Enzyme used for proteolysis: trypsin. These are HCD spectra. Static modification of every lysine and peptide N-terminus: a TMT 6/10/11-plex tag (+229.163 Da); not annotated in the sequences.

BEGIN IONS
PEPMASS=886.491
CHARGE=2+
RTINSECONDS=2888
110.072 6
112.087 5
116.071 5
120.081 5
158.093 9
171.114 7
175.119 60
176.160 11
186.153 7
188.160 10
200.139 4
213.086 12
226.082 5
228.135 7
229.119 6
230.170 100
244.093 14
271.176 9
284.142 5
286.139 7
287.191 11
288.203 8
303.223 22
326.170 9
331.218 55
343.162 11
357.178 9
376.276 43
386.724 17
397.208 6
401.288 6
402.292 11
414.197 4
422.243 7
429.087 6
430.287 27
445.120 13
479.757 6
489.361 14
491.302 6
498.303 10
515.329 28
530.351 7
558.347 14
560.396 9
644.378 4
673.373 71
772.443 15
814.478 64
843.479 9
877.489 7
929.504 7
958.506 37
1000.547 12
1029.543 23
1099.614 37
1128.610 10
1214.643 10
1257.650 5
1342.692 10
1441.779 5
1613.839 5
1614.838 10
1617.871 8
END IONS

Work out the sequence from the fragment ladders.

The neutral mass calculated from the precursor m/z 886.491 and charge 2+ is 1770.967 Da.

Here is the y series, read from the C-terminus and starting from water plus a proton (19.018):
y1 175.119: +156.101 = R
y2 288.203: +113.084 = L/I
y3 401.288: +113.085 = L/I
y4 515.329: +114.041 = N
y5 644.378: +129.049 = E
y7 814.478: +170.100 = a gap that may be A + V, or G + L/I (this step gives no order)
y8 929.504: +115.026 = D
y9 1000.547: +71.043 = A
y10 1099.614: +99.067 = V
y11 1214.643: +115.029 = D
y12 1342.692: +128.049 = Q
y13 1441.779: +99.087 = V
From the final y ion to the full peptide (MH+): 330.20 = T with the terminal +229.16

b ions read from the N-terminal end; the starting point is a proton (1.007):
b1 331.218: +330.211 = T with the terminal +229.16
b2 430.287: +99.069 = V
b3 558.347: +128.060 = Q
b4 673.373: +115.026 = D
b5 772.443: +99.070 = V
b6 843.479: +71.036 = A
b7 958.506: +115.027 = D
b8 1029.543: +71.037 = A
b9 1128.610: +99.067 = V
b10 1257.650: +129.040 = E

Match = TVQDVADAVENLLR, mass (calc.) = 1770.968 Da. These steps cannot tell L from I.

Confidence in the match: strong, 90%
Peak annotations: 112.09 -> imm(R-NH3), 158.09 -> y1-NH3, 171.11 -> VA internal, 175.12 -> y1, 200.14 -> VQ-CO internal, 228.14 -> VQ internal, 229.12 -> VE internal, 230.17 -> whole tag, 244.09 -> QD internal, 271.18 -> y2-NH3, 286.14 -> DVA internal, 288.20 -> y2, 303.22 -> a1, 331.22 -> b1, 343.16 -> VQD internal, 357.18 -> ENL internal, 401.29 -> y3, 402.29 -> a2, 414.20 -> QDVA internal, 430.29 -> b2, 498.30 -> y4-NH3, 515.33 -> y4, 530.35 -> a3, 558.35 -> b3, 644.38 -> y5, 673.37 -> b4, 772.44 -> b5, 814.48 -> y7, 843.48 -> b6, 877.49 -> precursor-H2O(2+), 929.50 -> y8, 958.51 -> b7, 1000.55 -> y9, 1029.54 -> b8, 1099.61 -> y10, 1128.61 -> b9, 1214.64 -> y11, 1257.65 -> b10, 1342.69 -> y12, 1441.78 -> y13